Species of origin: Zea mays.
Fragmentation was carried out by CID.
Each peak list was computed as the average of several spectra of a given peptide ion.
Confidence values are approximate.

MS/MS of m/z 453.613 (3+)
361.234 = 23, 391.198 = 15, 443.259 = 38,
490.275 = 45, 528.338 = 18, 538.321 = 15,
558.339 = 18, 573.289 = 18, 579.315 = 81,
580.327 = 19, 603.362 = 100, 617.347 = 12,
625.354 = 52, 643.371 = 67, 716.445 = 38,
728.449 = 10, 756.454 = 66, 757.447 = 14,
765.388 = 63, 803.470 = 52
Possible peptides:
* KVQSLSILEITK (near certain)
PTMs: none; Monoisotopic mass: 1357.8181 Da; Explained intensity: 68%; Bonds covered: 6 of 11; Residues whose order the peaks leave open: K1-S4, I10-K12
Fragment ions: y3 = 361.234; y4 = 490.275; y5 = 603.362; y6 = 716.445; y7 = 803.470; b4 = 443.259; b6 = 643.371; b7 = 756.454; b5-H2O = 538.321; b6-H2O = 625.354; a7 = 728.449; b7 M+1 = 757.447